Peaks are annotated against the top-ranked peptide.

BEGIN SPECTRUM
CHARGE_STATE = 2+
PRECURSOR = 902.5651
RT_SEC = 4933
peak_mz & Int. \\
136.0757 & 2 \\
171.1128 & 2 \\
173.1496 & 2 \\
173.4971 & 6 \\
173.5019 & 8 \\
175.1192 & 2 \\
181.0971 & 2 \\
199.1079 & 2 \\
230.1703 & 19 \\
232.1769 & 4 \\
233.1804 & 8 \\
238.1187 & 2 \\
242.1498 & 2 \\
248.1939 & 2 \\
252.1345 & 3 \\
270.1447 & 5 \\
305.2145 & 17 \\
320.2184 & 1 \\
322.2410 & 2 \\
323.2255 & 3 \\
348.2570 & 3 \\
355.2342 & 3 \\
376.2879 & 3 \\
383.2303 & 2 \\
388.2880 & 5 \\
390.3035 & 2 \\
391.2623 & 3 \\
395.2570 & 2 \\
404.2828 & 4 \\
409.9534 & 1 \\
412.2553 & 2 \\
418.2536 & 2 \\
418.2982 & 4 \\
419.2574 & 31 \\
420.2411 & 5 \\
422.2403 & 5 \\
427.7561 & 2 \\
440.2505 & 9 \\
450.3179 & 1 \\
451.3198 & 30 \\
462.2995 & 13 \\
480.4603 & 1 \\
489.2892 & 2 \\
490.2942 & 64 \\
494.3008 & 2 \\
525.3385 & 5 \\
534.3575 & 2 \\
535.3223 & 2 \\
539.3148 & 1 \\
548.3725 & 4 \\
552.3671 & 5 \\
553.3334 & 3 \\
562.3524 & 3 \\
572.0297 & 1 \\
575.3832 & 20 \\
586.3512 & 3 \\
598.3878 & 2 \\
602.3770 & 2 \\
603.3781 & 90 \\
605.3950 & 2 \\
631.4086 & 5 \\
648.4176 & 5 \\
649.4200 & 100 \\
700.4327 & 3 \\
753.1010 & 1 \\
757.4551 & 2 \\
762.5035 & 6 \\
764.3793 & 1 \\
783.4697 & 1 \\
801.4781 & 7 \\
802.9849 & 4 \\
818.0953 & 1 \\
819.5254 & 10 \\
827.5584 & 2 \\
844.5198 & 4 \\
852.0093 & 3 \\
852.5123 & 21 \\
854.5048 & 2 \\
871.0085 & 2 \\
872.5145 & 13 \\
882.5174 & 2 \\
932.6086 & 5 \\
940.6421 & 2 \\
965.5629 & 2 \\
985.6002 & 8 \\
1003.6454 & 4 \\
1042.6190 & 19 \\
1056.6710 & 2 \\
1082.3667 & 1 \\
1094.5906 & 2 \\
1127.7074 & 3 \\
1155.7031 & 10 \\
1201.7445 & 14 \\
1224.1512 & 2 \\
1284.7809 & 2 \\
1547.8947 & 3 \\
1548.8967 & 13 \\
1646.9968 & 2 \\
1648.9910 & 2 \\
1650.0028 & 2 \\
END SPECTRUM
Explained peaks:
451.3198 y1
552.3671 y2
649.4200 y3
762.5035 y4
819.5254 y5
932.6086 y6
1003.6454 y7
1201.7445 y9
419.2574 b1
490.2942 b2
603.3781 b3
700.4327 b4
801.4781 b5
872.5145 b6
985.6002 b7
1042.6190 b8
1155.7031 b9
534.3575 y2-H2O
631.4086 y3-H2O
586.3512 b3-NH3
783.4697 b5-H2O
854.5048 b6-H2O
391.2623 a1
462.2995 a2
575.3832 a3
844.5198 a6
1127.7074 a9
171.1128 internal-LG
181.0971 internal-PT-H2O
199.1079 internal-PT
242.1498 internal-ALG
252.1345 internal-PTA-H2O
270.1447 internal-PTA
355.2342 internal-ALGI
383.2303 internal-ALPT
440.2505 internal-PTALG
553.3334 internal-PTALGI
305.2145 tag ion
Proposed sequence: (tmtpro)-NALPTALGIPTK(tmtpro), very strong, 99%
PTMs: a TMTpro tag on the N-terminus and a TMTpro tag on K12; Elemental formula: C70[13C]14H144N16[15N]4O22; Calculated monoisotopic mass: 1803.1115 Da; Error: +2.3 ppm; Matched intensity: 72%; Cleavages seen: 11 of 11; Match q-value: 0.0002; Taxon: Rattus norvegicus; Measured neutral mass: 1803.116 Da; Order not shown by the fragments: none

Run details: Sample origin: Rattus norvegicus. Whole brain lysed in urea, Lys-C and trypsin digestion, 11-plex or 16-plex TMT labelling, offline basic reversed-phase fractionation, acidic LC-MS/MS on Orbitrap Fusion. Experimental condition: material: whole brain. The protease here was trypsin. Fragmentation by HCD; spectra measured on Orbitrap Fusion.